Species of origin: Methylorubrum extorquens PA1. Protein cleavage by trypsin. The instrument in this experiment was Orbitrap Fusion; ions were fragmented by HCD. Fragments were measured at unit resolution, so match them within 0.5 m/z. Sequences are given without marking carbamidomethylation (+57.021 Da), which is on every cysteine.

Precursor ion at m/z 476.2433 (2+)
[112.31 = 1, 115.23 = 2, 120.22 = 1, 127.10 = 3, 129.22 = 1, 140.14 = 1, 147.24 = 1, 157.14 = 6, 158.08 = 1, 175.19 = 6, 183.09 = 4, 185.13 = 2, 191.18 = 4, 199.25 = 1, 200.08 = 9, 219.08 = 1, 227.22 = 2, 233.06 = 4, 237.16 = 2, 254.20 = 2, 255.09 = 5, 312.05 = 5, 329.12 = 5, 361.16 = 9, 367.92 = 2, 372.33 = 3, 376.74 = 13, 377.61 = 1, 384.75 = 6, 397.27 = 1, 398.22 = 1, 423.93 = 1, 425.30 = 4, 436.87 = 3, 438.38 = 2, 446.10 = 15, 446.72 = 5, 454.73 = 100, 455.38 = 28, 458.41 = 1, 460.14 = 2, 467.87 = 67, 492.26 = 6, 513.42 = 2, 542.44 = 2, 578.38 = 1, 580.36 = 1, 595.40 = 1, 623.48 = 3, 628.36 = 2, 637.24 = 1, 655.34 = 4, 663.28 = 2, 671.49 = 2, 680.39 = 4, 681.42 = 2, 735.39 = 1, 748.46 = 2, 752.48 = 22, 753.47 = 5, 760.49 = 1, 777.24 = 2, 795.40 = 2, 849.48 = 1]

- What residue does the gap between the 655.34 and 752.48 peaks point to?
  That is a gap of 97.14, so it matches proline (P) (residue mass 97.05).

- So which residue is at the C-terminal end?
  R = arginine.

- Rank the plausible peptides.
  (+43.01)-RPYYGPR (85%) or anything else (15%)

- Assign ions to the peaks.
  - y(1)-H2O, 157.14
- y(1), 175.19
- b(1), 200.08
- y(2)-NH3, 255.09
- y(3), 329.12
- y(6)++, 376.74
- b(3), 460.14
- y(4), 492.26
- b(4), 623.48
- y(5), 655.34
- b(5), 680.39
- b(5) isotope, 681.42
- y(6), 752.48
- y(6) isotope, 753.47

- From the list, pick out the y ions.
  y1, y3, y4, y5 and y6.

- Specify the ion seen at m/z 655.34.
  At m/z 655.34 the ion is y(5), which denotes the last 5 residues (YYGPR), charge 1+.